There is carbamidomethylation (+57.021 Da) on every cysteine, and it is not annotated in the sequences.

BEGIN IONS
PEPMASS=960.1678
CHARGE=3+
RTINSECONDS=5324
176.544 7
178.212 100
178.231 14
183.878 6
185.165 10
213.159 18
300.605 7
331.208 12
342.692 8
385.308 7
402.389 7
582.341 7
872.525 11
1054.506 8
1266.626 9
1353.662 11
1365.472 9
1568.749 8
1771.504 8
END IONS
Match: VIVGSLSVQDLQASQSACYWLK(+114.04)GVR [good, 90%]
Modifications: a diglycine remnant of ubiquitin on K22
Share of listed intensity explained: 30%
Bond coverage: 6 of 24
Species: Homo sapiens
Measured neutral mass: 2877.482 Da
Residues the ladder does not order: V1-I2, V3-A13, S14-Q15, A17-Y19, W20-K22, G23-R25
Fragment annotation:
y3 +GVR 331.208
y6 +WLK(+114.04) 872.525
y9 +ACY 1266.626
y10 +S 1353.662
y12 +SQ 1568.749
b2 +VI 213.159
a2 185.165

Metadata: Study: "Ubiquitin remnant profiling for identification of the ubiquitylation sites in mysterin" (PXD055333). Sample source (organism): Homo sapiens. Digestion was done with trypsin. Spectra were acquired by HCD fragmentation; the instrument was Orbitrap Fusion Lumos.